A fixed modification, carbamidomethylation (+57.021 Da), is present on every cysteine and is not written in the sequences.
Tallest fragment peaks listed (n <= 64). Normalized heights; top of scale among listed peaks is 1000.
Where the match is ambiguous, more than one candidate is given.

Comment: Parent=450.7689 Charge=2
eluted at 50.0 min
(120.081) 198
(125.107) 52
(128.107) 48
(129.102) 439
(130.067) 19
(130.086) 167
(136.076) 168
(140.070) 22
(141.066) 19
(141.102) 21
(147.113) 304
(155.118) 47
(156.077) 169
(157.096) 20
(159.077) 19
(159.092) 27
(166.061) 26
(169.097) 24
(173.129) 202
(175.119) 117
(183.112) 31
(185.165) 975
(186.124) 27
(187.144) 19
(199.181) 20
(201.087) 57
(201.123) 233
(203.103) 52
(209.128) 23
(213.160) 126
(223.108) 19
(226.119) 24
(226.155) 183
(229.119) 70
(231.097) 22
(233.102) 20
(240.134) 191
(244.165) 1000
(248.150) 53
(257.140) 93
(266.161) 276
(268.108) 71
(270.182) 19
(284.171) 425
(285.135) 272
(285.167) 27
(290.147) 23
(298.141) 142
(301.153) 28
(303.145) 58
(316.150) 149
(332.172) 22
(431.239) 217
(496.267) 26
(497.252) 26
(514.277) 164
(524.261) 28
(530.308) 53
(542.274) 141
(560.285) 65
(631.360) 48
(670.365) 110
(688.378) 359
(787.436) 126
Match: LVGTVFHK
Reliability: near certain, 99%
Theoretical neutral mass: 899.5229 Da
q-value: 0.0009
Cleavage: one end was not made by the enzyme
Order not fixed by the main ion series: L1-V2
Peaks accounted for: 120.081 -> imm F; 129.102 -> y1-H2O; 130.086 -> y1-NH3; 147.113 -> y1; 185.165 -> a2; 213.160 -> b2; 266.161 -> y2-H2O; 270.182 -> b3; 284.171 -> y2; 431.239 -> y3; 530.308 -> y4; 631.360 -> y5; 670.365 -> y6-H2O; 688.378 -> y6

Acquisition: Proteins were proteolysed with trypsin. Instrument = Q Exactive.